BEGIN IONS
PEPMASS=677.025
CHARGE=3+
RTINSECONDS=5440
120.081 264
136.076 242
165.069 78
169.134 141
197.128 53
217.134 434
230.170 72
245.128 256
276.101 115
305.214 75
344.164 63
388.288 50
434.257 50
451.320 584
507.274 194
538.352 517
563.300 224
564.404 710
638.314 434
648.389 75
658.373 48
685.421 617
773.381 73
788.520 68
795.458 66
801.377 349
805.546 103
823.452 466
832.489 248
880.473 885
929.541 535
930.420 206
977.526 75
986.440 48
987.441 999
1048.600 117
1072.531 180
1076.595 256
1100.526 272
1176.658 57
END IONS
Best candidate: (tmtpro)-SDMYEGLPFFSK(tmtpro), 99%
Modified residues: a TMTpro tag on the N-terminus and a TMTpro tag on K12
Formula: C82[13C]14H143N15[15N]4O26S
Theoretical neutral mass: 2028.0523 Da
Intensity explained: 63%
Bonds covered: 10 of 11
Source protein: Calcium-independent phospholipase A2-gamma (Pnpla8, D3ZRC4)
Protein positions: 764-775
Stretches of unproven order: S1-D2
Peak labels: Imm-F = 120.081, Imm-Y = 136.076, int(PF-CO) = 217.134, int(PF) = 245.128, cleaved tag = 305.214, y1+ = 451.320, b2+ = 507.274, y2+ = 538.352, b3+ = 638.314, y3+ = 685.421, a4+ = 773.381, b4+ = 801.377, y4+ = 832.489, y5+ = 929.541, b5+ = 930.420, b6+ = 987.441, a7+ = 1072.531, b7+ = 1100.526

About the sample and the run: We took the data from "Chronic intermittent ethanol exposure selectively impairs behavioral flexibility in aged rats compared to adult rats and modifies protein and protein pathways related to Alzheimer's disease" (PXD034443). The sample originates from Rattus norvegicus. Sample details: material: hippocampus; time: aged (70 weeks old at start); tmt mix: ethanol gavage and water gavage rats; fraction: 10. Enzyme used for proteolysis: trypsin. The mass spectrometer used for acquisition was Q Exactive HF.